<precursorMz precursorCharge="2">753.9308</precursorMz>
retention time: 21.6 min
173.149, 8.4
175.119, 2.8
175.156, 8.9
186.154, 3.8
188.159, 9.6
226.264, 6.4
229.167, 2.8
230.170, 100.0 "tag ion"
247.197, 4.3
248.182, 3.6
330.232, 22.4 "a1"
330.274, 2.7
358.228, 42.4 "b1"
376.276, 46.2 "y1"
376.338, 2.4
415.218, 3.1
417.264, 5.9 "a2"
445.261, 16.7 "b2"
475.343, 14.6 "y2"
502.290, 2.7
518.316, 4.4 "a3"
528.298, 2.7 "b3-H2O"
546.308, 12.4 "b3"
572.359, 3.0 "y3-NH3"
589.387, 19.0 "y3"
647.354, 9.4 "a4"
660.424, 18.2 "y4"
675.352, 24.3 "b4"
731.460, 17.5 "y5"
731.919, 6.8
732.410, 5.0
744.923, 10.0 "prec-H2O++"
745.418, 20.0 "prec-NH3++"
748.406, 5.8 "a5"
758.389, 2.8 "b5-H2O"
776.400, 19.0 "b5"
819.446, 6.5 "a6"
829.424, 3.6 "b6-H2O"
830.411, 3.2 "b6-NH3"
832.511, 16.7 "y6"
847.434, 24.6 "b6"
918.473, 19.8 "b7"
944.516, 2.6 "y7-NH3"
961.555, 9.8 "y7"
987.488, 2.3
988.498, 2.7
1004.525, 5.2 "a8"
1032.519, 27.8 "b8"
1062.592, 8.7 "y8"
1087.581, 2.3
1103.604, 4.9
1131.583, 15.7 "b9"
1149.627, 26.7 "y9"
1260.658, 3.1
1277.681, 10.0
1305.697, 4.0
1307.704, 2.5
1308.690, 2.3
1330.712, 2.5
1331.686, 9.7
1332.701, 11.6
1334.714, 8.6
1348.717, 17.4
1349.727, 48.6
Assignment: [TMT6plex]-QSTETAANVK[TMT6plex] 99%
PTMs: a TMT 6/10/11-plex tag on the N-terminus and a TMT 6/10/11-plex tag on K10
Elemental formula: C58[13C]8H113N15[15N]2O22
Calculated monoisotopic mass: 1505.8455 Da
Mass error: +1.0 ppm
Intensity explained: 74%
Neutral mass: 1505.847 Da
Order not shown by the fragments: none

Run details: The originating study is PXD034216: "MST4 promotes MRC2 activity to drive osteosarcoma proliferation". The analysed material came from Homo sapiens. Conditions of this sample: strain: SaOS-2; material: osteosarcoma cells; tmt mix: MST4 overexpression and empty vector control, three replicates each. Peptides were generated by digestion with trypsin. Instrument and fragmentation method: Orbitrap Fusion, HCD.